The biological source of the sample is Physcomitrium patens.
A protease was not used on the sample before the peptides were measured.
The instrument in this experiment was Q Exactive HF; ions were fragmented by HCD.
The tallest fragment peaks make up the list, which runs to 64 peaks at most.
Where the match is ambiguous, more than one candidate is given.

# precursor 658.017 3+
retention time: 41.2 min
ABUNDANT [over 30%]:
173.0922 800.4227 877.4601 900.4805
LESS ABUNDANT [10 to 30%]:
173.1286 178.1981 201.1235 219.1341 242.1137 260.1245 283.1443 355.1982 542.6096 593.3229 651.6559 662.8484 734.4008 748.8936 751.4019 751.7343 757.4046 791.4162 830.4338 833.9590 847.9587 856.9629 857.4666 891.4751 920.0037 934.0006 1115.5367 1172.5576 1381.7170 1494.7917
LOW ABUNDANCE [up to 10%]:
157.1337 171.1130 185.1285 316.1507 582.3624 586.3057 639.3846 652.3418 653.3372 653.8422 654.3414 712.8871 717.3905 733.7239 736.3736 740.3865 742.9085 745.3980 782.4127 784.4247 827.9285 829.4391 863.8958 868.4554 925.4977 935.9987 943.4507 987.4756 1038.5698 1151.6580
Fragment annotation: y2 +LS (219.1341), y14^2+ (742.9085), y15^2+ +D (800.4227), y16^2+ +I (856.9629), y17^2+ +S (900.4805), y18^2+ +A (935.9987), b2 +TA (173.0922), b3 +S (260.1245), b9 (987.4756), b10 +Q (1115.5367), b11 +G (1172.5576), b14^2+ +PKV (748.8936), b17^2+ +VTG (877.4601), b18^2+ +L (934.0006), y2-H2O (201.1235), y14-NH3^2+ (734.4008), y15-H2O^2+ (791.4162), y16-H2O^2+ (847.9587), y17-H2O^2+ (891.4751), b3-H2O (242.1137), b4-H2O (355.1982), b17-H2O^2+ (868.4554), parent-NH3^3+ (652.3418), internal-GL (171.1130), internal-SID (316.1507), internal-PKVVTG (582.3624), y16^2+ M+1 (857.4666)
Proposed peptide: TASIDEVDRQGPKVVTGLS 0.99
Modified residues: none
Molecular formula: C83H142N24O31
Source protein: Uncharacterized protein (LOC112296023, A0A2K1IZ28)
Residues: 19-37
Protein's organism: Physcomitrium patens